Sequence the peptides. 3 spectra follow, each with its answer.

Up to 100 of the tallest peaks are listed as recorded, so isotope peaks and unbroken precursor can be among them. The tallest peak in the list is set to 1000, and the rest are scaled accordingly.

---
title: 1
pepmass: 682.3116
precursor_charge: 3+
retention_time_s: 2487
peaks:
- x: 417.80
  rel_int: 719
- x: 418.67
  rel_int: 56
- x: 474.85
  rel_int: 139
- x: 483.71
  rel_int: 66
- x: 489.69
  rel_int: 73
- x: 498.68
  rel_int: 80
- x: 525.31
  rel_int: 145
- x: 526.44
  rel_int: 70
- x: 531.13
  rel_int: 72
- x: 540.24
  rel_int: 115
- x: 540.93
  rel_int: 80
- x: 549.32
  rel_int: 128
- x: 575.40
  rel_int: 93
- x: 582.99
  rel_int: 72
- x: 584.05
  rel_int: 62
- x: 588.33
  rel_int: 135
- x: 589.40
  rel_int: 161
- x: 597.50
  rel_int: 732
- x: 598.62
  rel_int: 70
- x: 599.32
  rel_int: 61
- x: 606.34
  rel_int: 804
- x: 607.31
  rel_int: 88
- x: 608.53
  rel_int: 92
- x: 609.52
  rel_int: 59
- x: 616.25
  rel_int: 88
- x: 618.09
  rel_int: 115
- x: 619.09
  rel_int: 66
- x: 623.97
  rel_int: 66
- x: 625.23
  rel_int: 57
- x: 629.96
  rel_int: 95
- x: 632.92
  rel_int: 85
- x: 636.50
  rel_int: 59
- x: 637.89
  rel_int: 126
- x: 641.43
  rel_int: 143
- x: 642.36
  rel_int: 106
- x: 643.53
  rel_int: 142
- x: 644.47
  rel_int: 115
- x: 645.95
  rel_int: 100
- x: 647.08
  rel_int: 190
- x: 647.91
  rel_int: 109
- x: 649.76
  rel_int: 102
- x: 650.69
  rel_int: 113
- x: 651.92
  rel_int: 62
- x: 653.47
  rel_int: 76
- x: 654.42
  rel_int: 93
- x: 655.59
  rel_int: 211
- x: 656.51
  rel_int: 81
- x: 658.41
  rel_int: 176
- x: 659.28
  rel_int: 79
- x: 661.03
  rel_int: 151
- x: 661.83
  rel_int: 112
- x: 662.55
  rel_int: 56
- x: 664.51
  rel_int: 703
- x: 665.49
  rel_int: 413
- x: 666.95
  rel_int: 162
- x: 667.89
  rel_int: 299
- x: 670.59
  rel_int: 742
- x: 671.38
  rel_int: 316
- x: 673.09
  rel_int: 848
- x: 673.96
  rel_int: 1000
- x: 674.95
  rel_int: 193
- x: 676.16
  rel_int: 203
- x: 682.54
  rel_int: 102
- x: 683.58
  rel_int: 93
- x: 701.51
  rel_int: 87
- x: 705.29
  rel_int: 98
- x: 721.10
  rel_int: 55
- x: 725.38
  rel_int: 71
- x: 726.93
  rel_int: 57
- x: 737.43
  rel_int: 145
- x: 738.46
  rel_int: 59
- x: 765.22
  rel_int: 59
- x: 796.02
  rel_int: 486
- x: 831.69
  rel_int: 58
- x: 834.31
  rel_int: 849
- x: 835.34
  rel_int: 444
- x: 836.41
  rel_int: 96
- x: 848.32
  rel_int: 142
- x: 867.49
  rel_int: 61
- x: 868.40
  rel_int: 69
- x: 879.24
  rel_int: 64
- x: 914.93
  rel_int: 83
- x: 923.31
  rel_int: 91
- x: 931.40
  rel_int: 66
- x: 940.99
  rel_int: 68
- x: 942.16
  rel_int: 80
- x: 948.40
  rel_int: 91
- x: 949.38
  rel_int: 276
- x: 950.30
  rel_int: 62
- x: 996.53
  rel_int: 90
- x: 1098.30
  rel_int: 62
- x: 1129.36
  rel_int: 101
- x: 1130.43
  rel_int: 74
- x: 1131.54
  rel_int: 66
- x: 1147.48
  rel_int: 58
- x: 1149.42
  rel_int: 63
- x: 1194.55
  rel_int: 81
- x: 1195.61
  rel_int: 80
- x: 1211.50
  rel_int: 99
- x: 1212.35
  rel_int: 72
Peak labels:
y(7): 737.43
y(8) +P: 834.31
y(8)++: 417.80
y(9) +N: 948.40
y(9)++: 474.85
y(10)++ +T: 525.31
y(12)++ +AE: 625.23
b(9): 867.49
b(10) +E: 996.53
b(10)++: 498.68
b(11)++ +T: 549.32
b(12) +N: 1211.50
b(12)++: 606.34
y(7) 13C: 738.46
y(8) 13C: 835.34
b(12) 13C: 1212.35
Proposed sequence: TVGSHQADAETNPGPYEGSK, probability 90%

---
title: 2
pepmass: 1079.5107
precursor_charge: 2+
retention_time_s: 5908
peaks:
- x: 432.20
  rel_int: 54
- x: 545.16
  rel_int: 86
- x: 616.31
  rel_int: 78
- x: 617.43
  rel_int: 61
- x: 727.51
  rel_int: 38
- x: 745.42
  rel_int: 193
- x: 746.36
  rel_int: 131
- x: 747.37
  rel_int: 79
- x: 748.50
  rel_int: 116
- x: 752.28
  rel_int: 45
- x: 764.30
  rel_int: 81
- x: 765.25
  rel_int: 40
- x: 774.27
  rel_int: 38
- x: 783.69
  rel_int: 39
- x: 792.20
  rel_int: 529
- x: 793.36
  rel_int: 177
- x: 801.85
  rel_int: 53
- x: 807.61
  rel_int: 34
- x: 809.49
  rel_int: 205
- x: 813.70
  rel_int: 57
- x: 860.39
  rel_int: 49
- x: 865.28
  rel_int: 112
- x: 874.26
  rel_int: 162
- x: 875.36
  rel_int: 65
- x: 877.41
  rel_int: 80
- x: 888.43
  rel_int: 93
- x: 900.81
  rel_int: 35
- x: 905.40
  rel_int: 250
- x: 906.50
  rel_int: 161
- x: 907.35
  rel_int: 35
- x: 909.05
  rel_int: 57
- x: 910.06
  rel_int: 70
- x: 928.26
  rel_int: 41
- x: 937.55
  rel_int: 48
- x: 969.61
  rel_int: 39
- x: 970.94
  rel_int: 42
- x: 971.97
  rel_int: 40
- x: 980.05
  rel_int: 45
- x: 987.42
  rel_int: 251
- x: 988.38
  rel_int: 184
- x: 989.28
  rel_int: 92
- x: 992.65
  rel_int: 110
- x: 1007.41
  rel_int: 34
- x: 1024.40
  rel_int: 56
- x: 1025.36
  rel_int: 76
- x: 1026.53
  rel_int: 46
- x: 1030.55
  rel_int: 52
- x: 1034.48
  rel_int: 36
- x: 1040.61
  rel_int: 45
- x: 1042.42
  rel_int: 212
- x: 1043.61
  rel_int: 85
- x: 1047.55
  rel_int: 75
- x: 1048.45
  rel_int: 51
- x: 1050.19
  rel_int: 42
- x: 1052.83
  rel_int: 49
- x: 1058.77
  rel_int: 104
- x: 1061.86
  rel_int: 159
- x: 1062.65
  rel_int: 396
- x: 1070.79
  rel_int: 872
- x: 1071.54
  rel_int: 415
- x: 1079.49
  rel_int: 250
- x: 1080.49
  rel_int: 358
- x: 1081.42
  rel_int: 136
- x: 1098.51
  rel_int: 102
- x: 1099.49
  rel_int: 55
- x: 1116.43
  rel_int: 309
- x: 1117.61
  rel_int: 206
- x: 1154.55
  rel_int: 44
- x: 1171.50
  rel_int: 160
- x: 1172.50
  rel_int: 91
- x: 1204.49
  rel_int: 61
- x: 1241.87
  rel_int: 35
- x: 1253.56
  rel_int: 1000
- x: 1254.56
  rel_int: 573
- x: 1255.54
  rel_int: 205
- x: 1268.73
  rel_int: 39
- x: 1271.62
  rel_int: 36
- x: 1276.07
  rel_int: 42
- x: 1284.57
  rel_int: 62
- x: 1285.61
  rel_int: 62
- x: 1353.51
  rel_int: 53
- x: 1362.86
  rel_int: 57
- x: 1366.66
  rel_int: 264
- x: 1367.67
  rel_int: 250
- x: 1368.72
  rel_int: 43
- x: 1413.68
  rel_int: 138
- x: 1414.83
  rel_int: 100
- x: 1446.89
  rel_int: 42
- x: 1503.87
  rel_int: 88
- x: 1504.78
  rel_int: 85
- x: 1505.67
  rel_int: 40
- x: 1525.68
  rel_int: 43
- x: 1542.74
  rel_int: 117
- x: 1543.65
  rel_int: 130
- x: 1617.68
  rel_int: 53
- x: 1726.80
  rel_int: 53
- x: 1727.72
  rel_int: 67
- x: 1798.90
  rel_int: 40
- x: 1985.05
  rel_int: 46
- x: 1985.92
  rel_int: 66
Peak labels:
y(4): 432.20
y(5) +L: 545.16
y(6) +A: 616.31
y(7) +E: 745.42
y(9) +LE: 987.42
y(10) +E: 1116.43
y(11) +H: 1253.56
y(12) +I: 1366.66
y(13) +H: 1503.87
y(14) +N: 1617.68
y(14)++: 809.49
b(8): 792.20
b(9) +I: 905.40
b(10) +H: 1042.42
b(11) +E: 1171.50
b(12) +L: 1284.57
b(13) +E: 1413.68
b(14) +E: 1542.74
b(16) +AL: 1726.80
b(19)++ +AGE: 992.65
y(10)-H2O: 1098.51
b(8)-H2O: 774.27
b(9)-NH3: 888.43
b(10)-H2O: 1024.40
b(10)-NH3: 1025.36
b(11)-NH3: 1154.55
b(14)-NH3: 1525.68
a(8): 764.30
a(9): 877.41
y(8) or y(15)++: 874.26
prec-H2O++: 1070.79
b(8) 13C: 793.36
b(9) 13C: 906.50
y(9) 13C: 988.38
b(10)-NH3 13C: 1026.53
b(10) 13C: 1043.61
y(10) 13C: 1117.61
b(11) 13C: 1172.50
y(11) 13C: 1254.56
b(12) 13C: 1285.61
y(12) 13C: 1367.67
b(13) 13C: 1414.83
y(13) 13C: 1504.78
b(14) 13C: 1543.65
b(16) 13C: 1727.72
Proposed sequence: [-17.0265]-QASAAENHIHELEEALAGER, probability 99%

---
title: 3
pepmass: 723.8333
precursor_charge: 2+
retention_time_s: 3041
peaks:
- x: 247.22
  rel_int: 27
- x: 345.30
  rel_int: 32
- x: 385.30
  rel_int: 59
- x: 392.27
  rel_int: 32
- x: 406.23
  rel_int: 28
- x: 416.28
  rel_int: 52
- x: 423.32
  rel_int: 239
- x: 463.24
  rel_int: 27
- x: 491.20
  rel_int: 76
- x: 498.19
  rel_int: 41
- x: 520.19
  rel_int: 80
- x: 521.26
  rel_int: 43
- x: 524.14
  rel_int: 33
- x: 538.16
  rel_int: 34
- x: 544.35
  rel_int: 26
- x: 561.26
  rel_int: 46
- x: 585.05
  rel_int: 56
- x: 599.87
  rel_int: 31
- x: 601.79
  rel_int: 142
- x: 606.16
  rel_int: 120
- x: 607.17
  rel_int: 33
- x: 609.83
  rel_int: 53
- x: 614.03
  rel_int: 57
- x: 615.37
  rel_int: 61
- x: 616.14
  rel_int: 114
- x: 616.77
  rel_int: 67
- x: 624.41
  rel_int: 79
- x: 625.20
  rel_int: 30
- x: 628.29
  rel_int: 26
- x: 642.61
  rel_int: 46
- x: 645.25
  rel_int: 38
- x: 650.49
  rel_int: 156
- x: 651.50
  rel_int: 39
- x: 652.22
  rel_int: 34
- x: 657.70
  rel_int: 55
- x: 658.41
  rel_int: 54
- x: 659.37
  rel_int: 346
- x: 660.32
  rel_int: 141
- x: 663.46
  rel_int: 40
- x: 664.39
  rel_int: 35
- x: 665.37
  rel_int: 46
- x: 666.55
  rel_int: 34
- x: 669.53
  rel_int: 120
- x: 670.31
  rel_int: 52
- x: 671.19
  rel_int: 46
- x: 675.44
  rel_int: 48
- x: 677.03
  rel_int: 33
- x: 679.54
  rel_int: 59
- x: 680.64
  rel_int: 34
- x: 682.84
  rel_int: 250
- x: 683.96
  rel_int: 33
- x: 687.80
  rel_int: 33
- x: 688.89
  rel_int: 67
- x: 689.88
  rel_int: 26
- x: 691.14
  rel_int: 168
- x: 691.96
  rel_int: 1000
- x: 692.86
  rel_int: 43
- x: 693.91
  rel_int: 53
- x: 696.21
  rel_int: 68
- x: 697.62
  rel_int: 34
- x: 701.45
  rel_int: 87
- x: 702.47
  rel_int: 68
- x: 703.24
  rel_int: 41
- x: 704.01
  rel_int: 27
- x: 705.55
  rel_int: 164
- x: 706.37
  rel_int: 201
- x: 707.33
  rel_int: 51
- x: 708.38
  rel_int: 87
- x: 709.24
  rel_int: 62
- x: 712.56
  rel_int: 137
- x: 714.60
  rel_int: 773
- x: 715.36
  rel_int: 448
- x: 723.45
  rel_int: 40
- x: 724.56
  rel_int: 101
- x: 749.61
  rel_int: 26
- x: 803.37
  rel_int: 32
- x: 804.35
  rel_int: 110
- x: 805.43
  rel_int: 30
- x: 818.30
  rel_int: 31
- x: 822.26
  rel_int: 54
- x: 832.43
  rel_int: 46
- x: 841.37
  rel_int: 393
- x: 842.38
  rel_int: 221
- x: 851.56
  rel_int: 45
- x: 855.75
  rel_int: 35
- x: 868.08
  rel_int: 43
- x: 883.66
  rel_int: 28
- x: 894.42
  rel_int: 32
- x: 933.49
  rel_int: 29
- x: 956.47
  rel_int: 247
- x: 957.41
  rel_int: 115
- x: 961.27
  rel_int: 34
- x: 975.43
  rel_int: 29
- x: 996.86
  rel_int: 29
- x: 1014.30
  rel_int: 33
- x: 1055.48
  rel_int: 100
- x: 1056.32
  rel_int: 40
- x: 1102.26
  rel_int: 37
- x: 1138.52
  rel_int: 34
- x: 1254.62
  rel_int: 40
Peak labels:
y(3) +PTK: 345.30
y(4) +A: 416.28
y(5) +Q: 544.35
y(6) +A: 615.37
y(8) +PE: 841.37
y(9) +D: 956.47
y(10) +V: 1055.48
y(11)++ +M[+15.9949]: 601.79
y(12)++ +P: 650.49
b(4): 491.20
b(5) +D: 606.16
b(10): 1102.26
b(9)-NH3: 1014.30
a(4): 463.24
a(7): 804.35
prec-H2O++: 714.60
b(5) 13C: 607.17
y(8) 13C: 842.38
y(9) 13C: 957.41
y(10) 13C: 1056.32
Proposed sequence: M[+15.9949]PM[+15.9949]VDPEAQAPTK, probability 99%

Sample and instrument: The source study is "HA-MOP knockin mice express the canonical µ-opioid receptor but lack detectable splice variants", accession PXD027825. The material is from Mus musculus. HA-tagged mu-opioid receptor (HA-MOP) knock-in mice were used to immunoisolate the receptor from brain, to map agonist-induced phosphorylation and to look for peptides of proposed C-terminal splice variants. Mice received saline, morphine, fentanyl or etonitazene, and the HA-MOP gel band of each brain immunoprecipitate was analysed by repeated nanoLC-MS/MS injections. The sample: material: brain HA immunoprecipitate, HA-MOP gel band; genotype: HA-MOP knock-in (HA-tagged Oprm1); treatment: morphine; dose: 30 mg/kg i.p; time: 30 min; extract: anti-HA immunoprecipitation, in-gel tryptic digest. Digestion of the proteins employed trypsin. MS2 spectra: CID, acquired on LTQ Orbitrap Velos. Fragments were measured at unit resolution, so match them within 0.5 m/z.